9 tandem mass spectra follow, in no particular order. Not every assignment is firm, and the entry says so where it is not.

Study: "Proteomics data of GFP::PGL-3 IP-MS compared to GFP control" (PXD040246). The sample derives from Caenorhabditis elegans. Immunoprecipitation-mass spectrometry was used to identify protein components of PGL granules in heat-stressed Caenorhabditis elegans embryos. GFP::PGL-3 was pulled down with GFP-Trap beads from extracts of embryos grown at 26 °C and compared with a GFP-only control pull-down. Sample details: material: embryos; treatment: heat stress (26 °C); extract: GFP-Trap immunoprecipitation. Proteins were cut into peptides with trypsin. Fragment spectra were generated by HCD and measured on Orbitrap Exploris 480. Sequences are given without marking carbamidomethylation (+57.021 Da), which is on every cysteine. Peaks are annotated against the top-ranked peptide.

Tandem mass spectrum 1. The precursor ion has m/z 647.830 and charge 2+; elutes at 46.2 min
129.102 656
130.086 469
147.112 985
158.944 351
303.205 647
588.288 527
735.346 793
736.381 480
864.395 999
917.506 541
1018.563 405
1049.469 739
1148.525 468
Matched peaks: 147.112 y1, 303.205 y3, 917.506 y8, 588.288 b5, 735.346 b6, 864.395 b7, 1049.469 b9, 1148.525 b10, 129.102 y1-H2O, 130.086 y1-NH3
Proposed peptide: M(ox)FT(-h2o)PLFEQGVK (prob. 60%)

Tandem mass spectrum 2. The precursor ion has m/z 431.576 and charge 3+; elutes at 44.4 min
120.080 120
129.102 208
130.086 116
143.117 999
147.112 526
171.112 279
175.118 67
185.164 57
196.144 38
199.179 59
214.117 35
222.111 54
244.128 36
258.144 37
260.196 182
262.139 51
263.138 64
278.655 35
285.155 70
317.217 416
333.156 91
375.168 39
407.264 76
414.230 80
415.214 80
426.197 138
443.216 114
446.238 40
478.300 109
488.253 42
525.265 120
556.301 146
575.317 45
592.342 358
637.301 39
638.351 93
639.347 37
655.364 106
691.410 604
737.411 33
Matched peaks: 175.118 y1, 443.216 y3, 222.111 y3 2+, 556.301 y4, 278.655 y4 2+, 655.364 y5, 426.197 b4, 525.265 b5, 638.351 b6, 737.411 b7
Proposed peptide: QLS(-h2o)DVLVLHMR (prob. 40%); else QLSD(-h2o)VLVLHMR (prob. 40%)

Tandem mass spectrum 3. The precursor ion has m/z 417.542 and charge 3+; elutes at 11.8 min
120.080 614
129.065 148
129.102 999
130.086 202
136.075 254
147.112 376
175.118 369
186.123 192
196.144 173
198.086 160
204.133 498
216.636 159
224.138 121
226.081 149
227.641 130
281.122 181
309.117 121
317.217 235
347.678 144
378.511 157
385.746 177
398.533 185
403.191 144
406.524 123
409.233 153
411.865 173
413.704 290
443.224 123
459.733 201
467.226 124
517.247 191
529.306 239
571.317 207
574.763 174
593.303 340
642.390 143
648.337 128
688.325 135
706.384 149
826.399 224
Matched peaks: 147.112 y1, 204.133 y2, 317.217 y3, 227.641 y4 2+, 826.399 y7, 413.704 y7 2+, 398.533 y11 3+, 129.065 b2, 129.102 y1-H2O, 130.086 y1-NH3, 186.123 y2-H2O, 347.678 y6-NH3 2+, 309.117 b4-NH3, 411.865 prec-NH3 3+
Proposed peptide: GAT(-h2o)NVDQEHIGK (prob. 85%)

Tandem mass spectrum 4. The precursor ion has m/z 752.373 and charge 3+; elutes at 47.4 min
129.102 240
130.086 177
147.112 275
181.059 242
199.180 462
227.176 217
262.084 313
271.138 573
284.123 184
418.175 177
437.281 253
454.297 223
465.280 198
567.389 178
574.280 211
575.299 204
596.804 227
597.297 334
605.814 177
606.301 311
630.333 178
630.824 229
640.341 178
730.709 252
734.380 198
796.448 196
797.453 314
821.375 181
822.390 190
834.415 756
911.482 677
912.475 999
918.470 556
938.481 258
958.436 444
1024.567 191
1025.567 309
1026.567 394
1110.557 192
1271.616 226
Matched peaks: 821.375 y7, 958.436 y8, 1271.616 y11, 834.415 y15 2+, 918.470 y17 2+, 271.138 b3, 418.175 b4, 129.102 a2, 284.123 internal PAD
Proposed peptide: GVNM(ox)PAPADISLIHMDAIESR as its M+2 isotope (prob. 90%)

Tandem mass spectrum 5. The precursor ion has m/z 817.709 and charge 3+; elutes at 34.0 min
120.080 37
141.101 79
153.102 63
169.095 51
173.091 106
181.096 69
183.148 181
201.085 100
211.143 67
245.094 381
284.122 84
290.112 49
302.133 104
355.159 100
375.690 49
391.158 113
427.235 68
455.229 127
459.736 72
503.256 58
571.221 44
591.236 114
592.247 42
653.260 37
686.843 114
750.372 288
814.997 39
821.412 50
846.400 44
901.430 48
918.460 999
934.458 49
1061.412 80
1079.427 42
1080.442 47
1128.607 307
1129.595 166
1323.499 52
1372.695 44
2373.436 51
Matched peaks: 750.372 y6, 375.690 y6 2+, 821.412 y7, 918.460 y8, 459.736 y8 2+, 1128.607 y10, 1372.695 y12, 686.843 y12 2+, 201.085 b2, 302.133 b3, 591.236 b5, 1079.427 b11, 1323.499 b13, 901.430 y8-NH3, 284.122 b3-H2O, 355.159 b4-H2O, 1061.412 b11-H2O, 173.091 a2, 141.101 internal PA-CO, 169.095 internal PA, 183.148 internal PL-CO, 211.143 internal PL, 245.094 internal PM(ox), 290.112 internal AW(diox), 391.158 internal TAW(diox), 455.229 internal PM(ox)PL
Proposed peptide: AETAW(diox)GSGDATPM(ox)PLPAPTNQYK (prob. 35%)

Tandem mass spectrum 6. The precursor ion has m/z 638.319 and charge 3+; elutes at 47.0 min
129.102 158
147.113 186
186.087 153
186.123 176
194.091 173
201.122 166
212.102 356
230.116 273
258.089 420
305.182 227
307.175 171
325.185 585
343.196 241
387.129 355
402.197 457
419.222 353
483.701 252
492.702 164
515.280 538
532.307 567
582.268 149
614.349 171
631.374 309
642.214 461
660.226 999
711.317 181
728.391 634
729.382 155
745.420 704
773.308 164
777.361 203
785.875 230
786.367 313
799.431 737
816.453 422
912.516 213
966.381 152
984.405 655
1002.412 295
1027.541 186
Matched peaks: 147.113 y1, 305.182 y3, 419.222 y4, 532.307 y5, 631.374 y6, 745.420 y7, 816.453 y8, 785.875 y15 2+, 230.116 b2, 343.196 b3, 984.405 b9, 129.102 y1-H2O, 201.122 y2-NH3, 402.197 y4-NH3, 515.280 y5-NH3, 614.349 y6-NH3, 728.391 y7-NH3, 799.431 y8-NH3, 912.516 y9-NH3, 1027.541 y10-NH3, 777.361 y15-NH3 2+, 212.102 b2-H2O, 325.185 b3-H2O, 582.268 b5-H2O, 711.317 b6-H2O, 966.381 b9-H2O, 186.087 internal AN, 258.089 internal PC, 387.129 internal PCE, 642.214 internal PCEGT(-h2o)D
Proposed peptide: QTIPCEGT(-h2o)DLANVLNSAK (prob. 40%); else QTIPCEGTD(-h2o)LANVLNSAK (prob. 20%); else QTIPCE(-h2o)GTDLANVLNSAK (prob. 15%); else QT(-h2o)IPCEGTDLANVLNSAK (prob. 10%)

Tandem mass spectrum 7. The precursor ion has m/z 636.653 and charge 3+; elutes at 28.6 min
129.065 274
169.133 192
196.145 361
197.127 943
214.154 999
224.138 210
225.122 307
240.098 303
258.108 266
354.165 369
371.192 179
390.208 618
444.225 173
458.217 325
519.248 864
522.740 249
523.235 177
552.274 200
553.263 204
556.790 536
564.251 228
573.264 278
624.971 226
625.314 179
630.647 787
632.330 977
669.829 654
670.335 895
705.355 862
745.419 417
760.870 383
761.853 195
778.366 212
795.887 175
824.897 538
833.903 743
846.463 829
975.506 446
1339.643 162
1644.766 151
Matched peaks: -
Proposed peptide: not identified

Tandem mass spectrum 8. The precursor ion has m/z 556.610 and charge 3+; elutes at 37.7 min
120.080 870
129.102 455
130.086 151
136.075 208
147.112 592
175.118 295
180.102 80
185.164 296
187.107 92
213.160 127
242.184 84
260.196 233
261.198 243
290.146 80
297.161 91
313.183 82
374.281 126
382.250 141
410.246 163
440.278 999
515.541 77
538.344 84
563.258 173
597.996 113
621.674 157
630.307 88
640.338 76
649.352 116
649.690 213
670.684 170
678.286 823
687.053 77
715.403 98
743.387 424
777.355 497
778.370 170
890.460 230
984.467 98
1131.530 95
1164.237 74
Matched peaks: 175.118 y1, 290.146 y2, 563.258 y4, 678.286 y5, 777.355 y6, 630.307 b6, 743.387 b7, 890.460 b8, 120.080 F immonium
Proposed peptide: LSEKGDIFVDCIDR as its M+1 isotope (prob. 99%)

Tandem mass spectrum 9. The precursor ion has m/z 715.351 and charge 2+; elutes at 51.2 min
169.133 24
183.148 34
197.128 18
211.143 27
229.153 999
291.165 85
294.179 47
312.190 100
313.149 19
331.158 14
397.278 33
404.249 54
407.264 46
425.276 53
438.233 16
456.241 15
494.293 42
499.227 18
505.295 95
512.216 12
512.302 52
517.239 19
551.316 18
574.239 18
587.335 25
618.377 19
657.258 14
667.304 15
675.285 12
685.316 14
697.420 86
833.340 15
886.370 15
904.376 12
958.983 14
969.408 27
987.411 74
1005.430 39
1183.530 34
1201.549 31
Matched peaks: 229.153 y2, 425.276 y4, 331.158 b4, 517.239 b5, 833.340 b9, 904.376 b10, 1005.430 b11, 1201.549 b13, 211.143 y2-H2O, 407.264 y4-H2O, 313.149 b4-H2O, 499.227 b5-H2O, 886.370 b10-H2O, 987.411 b11-H2O, 1183.530 b13-H2O, 169.133 internal PV-CO, 197.128 internal PV, 294.179 internal PVP
Proposed peptide: TGTAWGSGDATPVPL (prob. 90%)